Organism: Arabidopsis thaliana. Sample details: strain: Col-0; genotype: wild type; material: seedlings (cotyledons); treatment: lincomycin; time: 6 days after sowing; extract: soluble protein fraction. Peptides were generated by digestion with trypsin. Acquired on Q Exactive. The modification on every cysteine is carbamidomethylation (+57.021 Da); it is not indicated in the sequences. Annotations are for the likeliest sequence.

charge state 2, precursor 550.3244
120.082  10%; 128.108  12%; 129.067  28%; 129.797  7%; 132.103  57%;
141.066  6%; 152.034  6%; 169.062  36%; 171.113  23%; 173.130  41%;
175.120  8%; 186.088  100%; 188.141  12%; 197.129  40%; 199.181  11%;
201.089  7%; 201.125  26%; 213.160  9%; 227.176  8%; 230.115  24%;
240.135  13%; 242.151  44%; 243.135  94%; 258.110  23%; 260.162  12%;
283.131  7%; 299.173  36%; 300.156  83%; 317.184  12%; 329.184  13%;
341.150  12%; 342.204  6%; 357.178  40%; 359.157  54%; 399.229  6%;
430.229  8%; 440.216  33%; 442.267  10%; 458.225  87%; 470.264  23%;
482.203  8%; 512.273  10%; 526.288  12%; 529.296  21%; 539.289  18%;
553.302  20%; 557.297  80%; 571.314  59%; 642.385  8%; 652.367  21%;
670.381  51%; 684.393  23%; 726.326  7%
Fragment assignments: 132.103: y1+ +I | 260.162: y2+ +Q | 317.184: y3+ +G | 201.125: b2+ +VT | 329.184: b4+ +GA | 458.225: b5+ +E | 557.297: b6+ +V | 670.381: b7+ +I | 242.151: y2-H2O+ | 243.135: y2-NH3+ | 299.173: y3-H2O+ | 300.156: y3-NH3+ | 240.135: b3-H2O+ | 440.216: b5-H2O+ | 539.289: b6-H2O+ | 652.367: b7-H2O+ | 173.130: a2+ | 430.229: a5+ | 642.385: a7+ | 129.067: int. GA | 171.113: int. LG | 186.088: int. GQ | 199.181: int. IL-CO | 201.089: int. AE | 213.160: int. VI | 227.176: int. IL | 230.115: int. TGA | 258.110: int. GAE | 342.204: int. EVI | 357.178: int. GAEV | 359.157: int. TGAE
Shortlist:
1) VTGAEVILGQI: firm
PTMs: none
Elemental formula: C49H86N12O16
Calculated mass: 1098.6285 Da
Intensity explained: 75%
Observed mass: 1098.634 Da